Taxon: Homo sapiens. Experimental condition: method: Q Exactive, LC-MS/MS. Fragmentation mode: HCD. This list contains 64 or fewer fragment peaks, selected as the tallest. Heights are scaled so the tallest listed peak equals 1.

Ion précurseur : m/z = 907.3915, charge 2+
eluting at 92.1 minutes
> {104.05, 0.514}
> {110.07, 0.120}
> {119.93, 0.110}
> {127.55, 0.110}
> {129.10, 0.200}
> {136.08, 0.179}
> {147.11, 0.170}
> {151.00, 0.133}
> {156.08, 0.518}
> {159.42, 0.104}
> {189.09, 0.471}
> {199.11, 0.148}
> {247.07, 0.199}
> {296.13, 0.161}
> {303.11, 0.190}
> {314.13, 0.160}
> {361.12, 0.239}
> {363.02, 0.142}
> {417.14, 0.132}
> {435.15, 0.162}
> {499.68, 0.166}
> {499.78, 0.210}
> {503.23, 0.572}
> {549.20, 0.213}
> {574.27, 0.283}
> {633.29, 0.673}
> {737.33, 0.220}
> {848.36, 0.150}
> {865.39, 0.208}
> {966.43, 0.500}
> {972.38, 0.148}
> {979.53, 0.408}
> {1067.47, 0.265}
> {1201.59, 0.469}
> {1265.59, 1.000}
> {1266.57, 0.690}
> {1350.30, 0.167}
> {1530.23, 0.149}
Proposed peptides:
- STMDNPTTTQYASLM[Oxidation]H (confidence 99%)
Modifications: oxidation on M15 | Calculated mass: 1812.7659 Da | Intensity explained: 70% | Bonds covered: 11 of 15 | Neutral mass: 1812.768 Da | Order not fixed by the main ion series: S1-T2, M3-D4, P6-T7, S13-L14
Fragment assignments: [(104.05, "imm M"), (110.07, "imm H"), (136.08, "imm Y"), (156.08, "y1"), (189.09, "b2"), (199.11, "PT internal"), (247.07, "MD internal"), (303.11, "y2"), (361.12, "MDN internal"), (417.14, "b4-H2O"), (435.15, "b4"), (503.23, "y4"), (549.20, "b5"), (574.27, "y5"), (633.29, "y11++"), (737.33, "y6"), (848.36, "b8"), (865.39, "y7"), (966.43, "y8"), (1067.47, "y9"), (1201.59, "y11-CH4SO"), (1265.59, "y11")]